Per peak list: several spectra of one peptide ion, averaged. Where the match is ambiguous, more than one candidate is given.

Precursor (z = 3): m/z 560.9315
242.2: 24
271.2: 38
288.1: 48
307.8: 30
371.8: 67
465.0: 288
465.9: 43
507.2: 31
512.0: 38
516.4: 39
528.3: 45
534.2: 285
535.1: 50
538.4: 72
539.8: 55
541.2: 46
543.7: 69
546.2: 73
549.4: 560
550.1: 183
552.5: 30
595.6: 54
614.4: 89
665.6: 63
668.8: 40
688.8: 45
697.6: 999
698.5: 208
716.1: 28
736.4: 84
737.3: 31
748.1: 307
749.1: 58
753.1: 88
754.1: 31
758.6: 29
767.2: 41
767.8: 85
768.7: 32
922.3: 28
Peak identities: 614.4 = y6, 371.8 = y7(2+) +K, 465.0 = y9(2+) +GE, 538.4 = y10(2+) +F, 668.8 = y12(2+) +M[+15.9949]N, 697.6 = y13(2+) +G, 748.1 = y14(2+) +T, 288.1 = b2 +WT, 753.1 = b6, 534.2 = b9(2+) +GEK, 767.8 = b14(2+), 736.4 = b6-NH3, 737.3 = b6-NH3 isotope, 754.1 = b6 isotope
Leading candidate: WTGM[+15.9949]NFGEKPQQGGK
Reliability: high
Monoisotopic mass: 1679.7726 Da
From protein: Beta-glucuronidase (uidA, P05804)
Residues: 588-602

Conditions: The analysed material came from Escherichia coli. The experiment used CID for fragmentation. MS2 resolution: low (0.5 m/z tolerance).